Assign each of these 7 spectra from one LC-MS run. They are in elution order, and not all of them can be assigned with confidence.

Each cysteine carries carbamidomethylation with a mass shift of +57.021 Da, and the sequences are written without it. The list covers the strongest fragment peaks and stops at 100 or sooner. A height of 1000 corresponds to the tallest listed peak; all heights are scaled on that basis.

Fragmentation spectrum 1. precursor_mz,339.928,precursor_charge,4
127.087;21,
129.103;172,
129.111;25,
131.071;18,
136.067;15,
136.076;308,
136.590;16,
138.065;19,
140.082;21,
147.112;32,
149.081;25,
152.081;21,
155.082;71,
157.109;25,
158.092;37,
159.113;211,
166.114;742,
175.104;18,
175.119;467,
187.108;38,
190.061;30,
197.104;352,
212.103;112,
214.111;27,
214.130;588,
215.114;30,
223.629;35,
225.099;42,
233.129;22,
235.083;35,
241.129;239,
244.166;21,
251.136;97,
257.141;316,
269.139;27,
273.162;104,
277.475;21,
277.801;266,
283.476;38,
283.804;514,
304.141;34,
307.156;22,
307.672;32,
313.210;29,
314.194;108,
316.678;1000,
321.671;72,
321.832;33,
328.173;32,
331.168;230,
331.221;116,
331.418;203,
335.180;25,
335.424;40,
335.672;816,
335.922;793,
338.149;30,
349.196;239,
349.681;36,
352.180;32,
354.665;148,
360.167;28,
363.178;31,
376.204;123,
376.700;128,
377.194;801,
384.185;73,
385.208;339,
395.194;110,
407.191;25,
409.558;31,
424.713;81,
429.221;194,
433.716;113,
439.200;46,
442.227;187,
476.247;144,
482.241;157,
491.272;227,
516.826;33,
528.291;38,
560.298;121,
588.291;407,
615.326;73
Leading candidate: GRYPNHSVDRR [0.99]
Backbone bonds with an ion: 9 of 10; Observed mass: 1355.683 Da; Order not fixed by the main ion series: G1-R2
What each peak is:
* 136.076 = Imm-Y
* 157.109 = y1-H2O
* 158.092 = y1-NH3
* 159.113 = internal-SV-CO
* 166.114 = y2 2+
* 175.119 = y1
* 187.108 = internal-SV
* 197.104 = b2-NH3
* 212.103 = internal-PN
* 214.130 = b2
* 215.114 = y3-NH3 2+
* 223.629 = y3 2+
* 225.099 = internal-HS
* 257.141 = y6 3+
* 273.162 = y4 2+
* 307.672 = y5-H2O 2+
* 313.210 = y2-H2O
* 314.194 = y2-NH3
* 316.678 = y5 2+
* 331.221 = y2
* 335.424 = prec-H2O 4+
* 335.672 = prec-NH3 4+
* 335.922 = prec-NH3 4+ 13C
* 349.196 = a3
* 354.665 = b6-NH3 2+
* 360.167 = b3-NH3
* 363.178 = b6 2+
* 376.204 = y6-H2O 2+
* 377.194 = b3
* 385.208 = y6 2+
* 429.221 = y3-NH3
* 433.716 = y7-NH3 2+
* 442.227 = y7 2+
* 482.241 = y8-NH3 2+
* 528.291 = y4-NH3
* 560.298 = a5
* 588.291 = b5
* 615.326 = y5-NH3

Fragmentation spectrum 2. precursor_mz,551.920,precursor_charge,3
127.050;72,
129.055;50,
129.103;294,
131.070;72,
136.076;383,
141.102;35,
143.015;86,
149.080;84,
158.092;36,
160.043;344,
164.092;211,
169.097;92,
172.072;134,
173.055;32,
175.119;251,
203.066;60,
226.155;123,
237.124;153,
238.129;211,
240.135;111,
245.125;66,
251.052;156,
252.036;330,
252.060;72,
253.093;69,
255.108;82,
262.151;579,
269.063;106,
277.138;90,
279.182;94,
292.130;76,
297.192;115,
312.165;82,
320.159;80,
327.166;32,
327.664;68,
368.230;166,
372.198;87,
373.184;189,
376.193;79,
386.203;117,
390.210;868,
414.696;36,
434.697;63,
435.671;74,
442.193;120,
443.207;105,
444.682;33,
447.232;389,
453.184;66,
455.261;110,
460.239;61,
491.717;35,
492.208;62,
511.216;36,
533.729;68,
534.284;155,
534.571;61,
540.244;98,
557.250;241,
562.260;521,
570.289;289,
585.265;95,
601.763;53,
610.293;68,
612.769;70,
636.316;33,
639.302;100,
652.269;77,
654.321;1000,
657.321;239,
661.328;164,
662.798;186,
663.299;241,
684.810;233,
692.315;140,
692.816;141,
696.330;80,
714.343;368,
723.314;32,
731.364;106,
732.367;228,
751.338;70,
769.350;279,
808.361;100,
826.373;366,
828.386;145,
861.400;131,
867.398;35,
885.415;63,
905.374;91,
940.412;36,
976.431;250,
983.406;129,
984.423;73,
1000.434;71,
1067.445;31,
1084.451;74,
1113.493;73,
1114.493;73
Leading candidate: KPAASDSGNGDTYQSR [0.99]
Backbone bonds with an ion: 14 of 15; Observed mass: 1652.738 Da; Order not fixed by the main ion series: K1-P2
What each peak is:
* 136.076 = Imm-Y
* 141.102 = internal-PA-CO
* 158.092 = y1-NH3
* 169.097 = internal-PA
* 172.072 = internal-GN
* 173.055 = internal-GD
* 175.119 = y1
* 203.066 = internal-SD
* 226.155 = b2
* 240.135 = internal-PAA
* 245.125 = y2-NH3
* 262.151 = y2
* 277.138 = y4 2+
* 279.182 = b3-H2O
* 292.130 = internal-YQ
* 297.192 = b3
* 320.159 = b7-H2O 2+
* 327.166 = internal-PAAS
* 327.664 = y5 2+
* 368.230 = b4
* 372.198 = y3-H2O
* 373.184 = y3-NH3
* 390.210 = y3
* 414.696 = b9 2+
* 434.697 = b10-NH3 2+
* 442.193 = internal-PAASD
* 443.207 = b10 2+
* 455.261 = b5
* 491.717 = b11-H2O 2+
* 492.208 = b11-NH3 2+
* 533.729 = y10-H2O 2+
* 570.289 = b6
* 636.316 = y5-H2O
* 654.321 = y5
* 657.321 = b7
* 696.330 = b8-H2O
* 714.343 = b8
* 751.338 = y6-H2O
* 769.350 = y6
* 808.361 = y7-H2O
* 826.373 = y7
* 828.386 = b9
* 867.398 = b10-H2O
* 885.415 = b10
* 940.412 = y8
* 983.406 = b11-NH3
* 1000.434 = b11
* 1067.445 = y10-NH3

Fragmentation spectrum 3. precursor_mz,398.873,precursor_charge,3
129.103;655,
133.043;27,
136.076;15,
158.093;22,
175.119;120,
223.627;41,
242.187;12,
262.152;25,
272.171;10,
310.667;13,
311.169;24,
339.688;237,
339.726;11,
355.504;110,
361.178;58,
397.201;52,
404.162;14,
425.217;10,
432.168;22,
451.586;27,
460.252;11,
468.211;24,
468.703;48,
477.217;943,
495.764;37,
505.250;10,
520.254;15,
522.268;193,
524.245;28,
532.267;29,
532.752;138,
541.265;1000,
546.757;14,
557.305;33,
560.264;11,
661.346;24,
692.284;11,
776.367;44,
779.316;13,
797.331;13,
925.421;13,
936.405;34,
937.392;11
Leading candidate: IKCDRPYSR [0.99]
Backbone bonds with an ion: 8 of 8; Observed mass: 1193.597 Da; Order not fixed by the main ion series: none
What each peak is:
* 133.043 = Imm-C(cam)
* 136.076 = Imm-Y
* 158.093 = y1-NH3
* 175.119 = y1
* 242.187 = b2
* 262.152 = y2
* 339.688 = y5 2+
* 361.178 = y8 3+
* 397.201 = y6 2+
* 404.162 = internal-KCD
* 425.217 = y3
* 432.168 = internal-CDR
* 468.211 = y7-H2O 2+
* 468.703 = y7-NH3 2+
* 477.217 = y7 2+
* 522.268 = y4
* 532.752 = y8-NH3 2+
* 541.265 = y8 2+
* 560.264 = internal-KCDR
* 661.346 = y5-NH3
* 776.367 = y6-NH3
* 936.405 = y7-NH3

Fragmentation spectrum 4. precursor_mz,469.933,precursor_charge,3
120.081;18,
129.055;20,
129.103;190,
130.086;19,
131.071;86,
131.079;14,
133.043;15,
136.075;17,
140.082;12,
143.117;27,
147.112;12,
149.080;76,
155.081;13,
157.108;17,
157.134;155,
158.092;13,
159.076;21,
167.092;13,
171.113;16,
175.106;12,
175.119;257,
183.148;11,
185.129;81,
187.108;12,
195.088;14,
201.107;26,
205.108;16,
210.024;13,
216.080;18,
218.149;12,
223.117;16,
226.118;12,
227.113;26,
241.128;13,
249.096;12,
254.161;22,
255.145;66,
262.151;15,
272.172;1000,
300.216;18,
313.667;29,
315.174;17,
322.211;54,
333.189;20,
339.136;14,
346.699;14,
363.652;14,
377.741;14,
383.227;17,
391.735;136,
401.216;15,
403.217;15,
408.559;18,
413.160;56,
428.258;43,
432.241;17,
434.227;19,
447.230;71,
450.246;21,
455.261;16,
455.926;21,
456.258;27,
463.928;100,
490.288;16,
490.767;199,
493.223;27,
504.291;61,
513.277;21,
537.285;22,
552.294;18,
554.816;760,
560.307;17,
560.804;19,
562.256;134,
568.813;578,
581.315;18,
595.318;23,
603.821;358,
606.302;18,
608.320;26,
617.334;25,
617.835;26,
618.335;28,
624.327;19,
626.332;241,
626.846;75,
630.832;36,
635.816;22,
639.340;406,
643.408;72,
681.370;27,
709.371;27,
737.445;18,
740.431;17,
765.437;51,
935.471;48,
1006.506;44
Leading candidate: LASRPTRPQEPR [0.99]
Backbone bonds with an ion: 7 of 11; Observed mass: 1406.777 Da; Order not fixed by the main ion series: S3-R4, P5-R7, P8-Q9
What each peak is:
* 157.108 = y1-H2O
* 157.134 = a2
* 158.092 = y1-NH3
* 159.076 = internal-AS
* 175.119 = y1
* 185.129 = b2
* 226.118 = internal-PQ
* 254.161 = y2-H2O
* 255.145 = y2-NH3
* 272.172 = y2
* 313.667 = y5 2+
* 383.227 = b7-NH3 2+
* 391.735 = b7 2+
* 401.216 = y3
* 408.559 = y10 3+
* 428.258 = b4
* 432.241 = y11 3+
* 463.928 = prec-H2O 3+
* 490.767 = y8 2+
* 504.291 = b9 2+
* 568.813 = b10 2+
* 603.821 = y10-NH3 2+
* 608.320 = y5-H2O
* 617.334 = b11 2+
* 617.835 = b11 2+ 13C
* 618.335 = b11 2+ 13C2
* 626.332 = y5
* 639.340 = y11-NH3 2+
* 765.437 = b7-NH3

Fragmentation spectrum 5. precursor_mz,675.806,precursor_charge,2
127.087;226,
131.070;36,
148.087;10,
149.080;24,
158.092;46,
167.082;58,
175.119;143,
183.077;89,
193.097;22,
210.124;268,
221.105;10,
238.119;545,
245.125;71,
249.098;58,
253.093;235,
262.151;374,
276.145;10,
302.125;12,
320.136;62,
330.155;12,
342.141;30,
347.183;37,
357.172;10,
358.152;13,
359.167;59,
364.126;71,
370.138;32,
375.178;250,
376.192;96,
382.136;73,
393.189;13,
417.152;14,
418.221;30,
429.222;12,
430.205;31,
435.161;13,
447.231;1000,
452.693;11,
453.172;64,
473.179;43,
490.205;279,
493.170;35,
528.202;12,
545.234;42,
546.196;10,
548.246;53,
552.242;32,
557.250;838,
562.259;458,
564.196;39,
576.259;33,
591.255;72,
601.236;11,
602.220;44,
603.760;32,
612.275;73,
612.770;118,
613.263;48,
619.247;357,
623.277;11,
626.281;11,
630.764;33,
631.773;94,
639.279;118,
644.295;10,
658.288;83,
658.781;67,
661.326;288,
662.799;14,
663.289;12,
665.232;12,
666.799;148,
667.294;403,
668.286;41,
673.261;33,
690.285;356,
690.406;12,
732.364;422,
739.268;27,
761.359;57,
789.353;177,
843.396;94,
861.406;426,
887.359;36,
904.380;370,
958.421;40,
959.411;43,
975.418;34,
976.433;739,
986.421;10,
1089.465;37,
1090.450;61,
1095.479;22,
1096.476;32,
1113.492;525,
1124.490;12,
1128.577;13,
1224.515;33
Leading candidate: MEQEKEEANSR [0.60]
Observed mass: 1349.597 Da
What each peak is:
* 158.092 = y1-NH3
* 175.119 = y1
* 245.125 = y2-NH3
* 262.151 = y2
* 359.167 = y3-NH3
* 376.192 = y3
* 429.222 = y4-H2O
* 430.205 = y4-NH3
* 447.231 = y4
* 452.693 = b7 2+
* 545.234 = b9 2+
* 666.799 = prec-H2O 2+
* 667.294 = prec-NH3 2+
* 887.359 = b7-NH3
* 904.380 = b7
* 975.418 = b8
* 1089.465 = b9

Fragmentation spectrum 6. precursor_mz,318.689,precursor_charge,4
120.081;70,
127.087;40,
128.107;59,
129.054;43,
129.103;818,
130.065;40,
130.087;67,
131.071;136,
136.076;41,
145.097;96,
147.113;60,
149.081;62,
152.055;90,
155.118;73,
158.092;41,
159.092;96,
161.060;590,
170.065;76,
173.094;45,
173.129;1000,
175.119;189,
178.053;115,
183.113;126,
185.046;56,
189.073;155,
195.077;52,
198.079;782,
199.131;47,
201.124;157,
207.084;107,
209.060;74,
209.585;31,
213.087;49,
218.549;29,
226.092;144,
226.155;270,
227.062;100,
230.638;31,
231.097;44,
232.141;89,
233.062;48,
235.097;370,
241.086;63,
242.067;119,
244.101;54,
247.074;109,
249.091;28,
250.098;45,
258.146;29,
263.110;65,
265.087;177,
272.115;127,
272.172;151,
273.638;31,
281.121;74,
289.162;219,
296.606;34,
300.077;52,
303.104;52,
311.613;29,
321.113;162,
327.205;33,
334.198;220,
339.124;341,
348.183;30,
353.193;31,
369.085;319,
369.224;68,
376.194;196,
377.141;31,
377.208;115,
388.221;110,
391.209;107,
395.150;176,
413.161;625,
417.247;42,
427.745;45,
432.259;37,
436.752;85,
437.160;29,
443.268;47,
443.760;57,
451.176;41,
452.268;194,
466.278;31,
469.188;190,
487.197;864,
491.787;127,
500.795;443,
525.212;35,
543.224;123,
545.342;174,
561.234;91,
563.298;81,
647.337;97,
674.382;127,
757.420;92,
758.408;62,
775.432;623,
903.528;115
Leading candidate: ATVPKTEIREK [0.99]
Backbone bonds with an ion: 8 of 10; Observed mass: 1270.727 Da; Order not fixed by the main ion series: A1-T2, R9-E10
What each peak is:
* 129.103 = y1-H2O
* 130.087 = y1-NH3
* 145.097 = a2
* 147.113 = y1
* 173.094 = b2
* 258.146 = y2-H2O
* 334.198 = y8 3+
* 388.221 = y6 2+
* 432.259 = y3
* 452.268 = y7 2+
* 491.787 = y8-H2O 2+
* 500.795 = y8 2+
* 545.342 = y4
* 674.382 = y5
* 757.420 = y6-H2O
* 758.408 = y6-NH3
* 775.432 = y6
* 903.528 = y7

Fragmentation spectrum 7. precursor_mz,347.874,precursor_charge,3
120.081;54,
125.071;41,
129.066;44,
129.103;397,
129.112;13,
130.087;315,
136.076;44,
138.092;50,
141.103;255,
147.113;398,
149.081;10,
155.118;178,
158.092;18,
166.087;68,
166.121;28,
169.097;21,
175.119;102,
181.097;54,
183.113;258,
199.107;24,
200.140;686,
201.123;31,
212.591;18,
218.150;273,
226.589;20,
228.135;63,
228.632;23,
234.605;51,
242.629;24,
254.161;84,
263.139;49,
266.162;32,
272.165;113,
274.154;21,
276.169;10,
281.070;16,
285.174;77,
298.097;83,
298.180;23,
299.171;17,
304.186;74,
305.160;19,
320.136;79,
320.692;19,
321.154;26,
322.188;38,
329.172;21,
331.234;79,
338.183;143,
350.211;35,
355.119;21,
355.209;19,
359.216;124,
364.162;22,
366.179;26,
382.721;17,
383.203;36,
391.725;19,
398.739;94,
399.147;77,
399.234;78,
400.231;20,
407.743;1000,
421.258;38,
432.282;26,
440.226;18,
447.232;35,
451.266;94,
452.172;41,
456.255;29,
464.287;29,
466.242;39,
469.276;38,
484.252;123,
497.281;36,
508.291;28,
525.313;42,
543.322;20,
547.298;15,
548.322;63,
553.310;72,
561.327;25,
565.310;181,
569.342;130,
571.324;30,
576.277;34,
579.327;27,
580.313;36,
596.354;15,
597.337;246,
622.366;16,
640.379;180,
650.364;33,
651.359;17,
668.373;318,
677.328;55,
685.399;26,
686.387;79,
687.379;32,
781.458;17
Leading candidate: NLPRETLAK [0.99]
Backbone bonds with an ion: 8 of 8; Observed mass: 1040.600 Da; Order not fixed by the main ion series: none
What each peak is:
* 129.103 = y1-H2O
* 130.087 = y1-NH3
* 147.113 = y1
* 166.121 = y3 2+
* 200.140 = a2
* 201.123 = y2-NH3
* 218.150 = y2
* 228.135 = b2
* 254.161 = internal-PR
* 272.165 = y5-H2O 2+
* 331.234 = y3
* 350.211 = y6-H2O 2+
* 359.216 = y6 2+
* 383.203 = internal-PRE
* 398.739 = y7-H2O 2+
* 399.234 = y7-NH3 2+
* 407.743 = y7 2+
* 432.282 = y4
* 464.287 = y8 2+
* 484.252 = internal-PRET
* 561.327 = y5
* 597.337 = internal-PRETL
* 668.373 = internal-PRETLA

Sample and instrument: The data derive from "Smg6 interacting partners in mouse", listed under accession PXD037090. Sample: Mus musculus. Conditions of this sample: material: testis lysate; treatment: immunoprecipitation with anti-SMG6. Protease used: trypsin. Fragment spectra were generated by HCD and measured on LTQ Orbitrap Elite.